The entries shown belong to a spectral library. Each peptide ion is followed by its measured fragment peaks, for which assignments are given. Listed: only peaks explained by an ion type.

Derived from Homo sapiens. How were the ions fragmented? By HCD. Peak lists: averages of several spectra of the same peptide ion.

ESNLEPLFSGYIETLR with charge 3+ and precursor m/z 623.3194
102.055	6	a1
120.081	100	F immonium
136.076	50	Y immonium
175.119	18	y1
183.150	29	PL-CO internal
199.072	6	b2-H2O
200.140	3	NL-CO internal
207.113	7	FS-CO internal
211.145	22	PL internal
215.139	6	TL internal
217.083	5	b2
217.097	4	FS-H2O internal
228.135	6	NL internal
235.108	7	FS internal
243.134	9	LE internal
288.203	6	y2
308.125	8	SGY internal
313.115	30	b3-H2O
315.166	4	SNL internal
316.192	5	y5++
331.125	12	b3
340.187	7	LEP internal
357.178	5	NLE internal
358.213	7	PLF internal
389.251	25	y3
416.216	6	a4
426.199	18	b4-H2O
444.209	12	b4
445.246	4	PLFS internal
487.257	4	EPLF internal
500.283	7	y4-H2O
518.294	78	y4
545.258	4	a5
555.242	18	b5-H2O
556.227	5	b5-NH3
573.253	26	b5
574.249	5	b5 13C
631.379	76	y5
639.352	5	y11-H2O++
639.852	6	y11-H2O++ 13C
648.354	11	y11++
652.295	4	b6-H2O
665.331	4	PLFSGY internal
670.306	12	b6
765.377	5	b7-H2O
766.370	6	b7-NH3
783.390	25	b7
794.443	32	y6
851.464	61	y7
920.487	4	y8-H2O
930.452	4	b8
938.496	74	y8
1067.554	5	y9-H2O
1085.564	31	y9
1198.652	4	y10
Certainty: secure

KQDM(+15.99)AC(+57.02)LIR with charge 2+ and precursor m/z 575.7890
101.071	4	Q immonium
101.107	5	a1
158.092	3	y1-NH3
175.119	29	y1
239.150	16	b2-H2O
240.134	19	b2-NH3
257.161	8	b2
271.177	3	y2-NH3
288.203	7	y2
344.193	3	a3
354.177	2	b3-H2O
355.161	4	b3-NH3
372.188	12	b3
401.287	8	y3
455.225	3	b4-CH4SO
479.742	2	y8-CH4SO++
502.736	9	y8-H2O++
511.741	3	y8++
526.270	10	b5-CH4SO
543.789	100	parent-CH4SO++
561.317	15	y4
566.784	6	parent-H2O++
567.276	29	parent-NH3++
632.355	19	y5
686.295	2	b6-CH4SO
715.391	23	y6-CH4SO
750.291	2	b6
779.390	19	y6
799.380	2	b7-CH4SO
830.419	63	y7-CH4SO
863.373	5	b7
876.407	2	y7-H2O
894.417	45	y7
912.458	3	b8-CH4SO
958.477	53	y8-CH4SO
976.460	4	b8
1004.465	3	y8-H2O
1005.452	4	y8-NH3
1022.475	36	y8
Certainty: secure